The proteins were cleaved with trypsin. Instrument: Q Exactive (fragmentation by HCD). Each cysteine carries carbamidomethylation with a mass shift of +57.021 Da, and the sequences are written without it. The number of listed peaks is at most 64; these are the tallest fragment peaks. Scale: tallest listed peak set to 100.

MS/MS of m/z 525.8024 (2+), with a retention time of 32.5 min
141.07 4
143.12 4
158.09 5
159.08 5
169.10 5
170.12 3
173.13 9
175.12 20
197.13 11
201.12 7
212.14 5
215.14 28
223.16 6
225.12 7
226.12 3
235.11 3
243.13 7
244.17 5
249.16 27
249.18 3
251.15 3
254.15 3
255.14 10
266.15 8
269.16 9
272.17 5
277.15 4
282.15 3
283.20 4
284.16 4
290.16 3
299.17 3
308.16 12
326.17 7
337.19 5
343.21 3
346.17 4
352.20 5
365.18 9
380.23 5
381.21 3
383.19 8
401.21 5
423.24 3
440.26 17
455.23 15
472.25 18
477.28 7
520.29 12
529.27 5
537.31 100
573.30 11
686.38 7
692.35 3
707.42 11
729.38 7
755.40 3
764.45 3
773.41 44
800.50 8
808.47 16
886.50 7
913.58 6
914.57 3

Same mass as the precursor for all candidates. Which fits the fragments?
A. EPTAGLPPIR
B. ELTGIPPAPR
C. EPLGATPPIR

B, peptide ELTGIPPAPR.

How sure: very strong, 99%
Assigned peaks:
internal TG-H2O	141.07
y1-NH3	158.09
internal TG	159.08
internal PA	169.10
y1	175.12
a2	215.14
b2-H2O	225.12
b2	243.13
y2-NH3	255.14
internal PPA	266.15
y5++	269.16
y2	272.17
b3-H2O	326.17
y3	343.21
b4-H2O	383.19
b4	401.21
y4-NH3	423.24
y4	440.26
y5-NH3	520.29
y5	537.31
y7	707.42
y8	808.47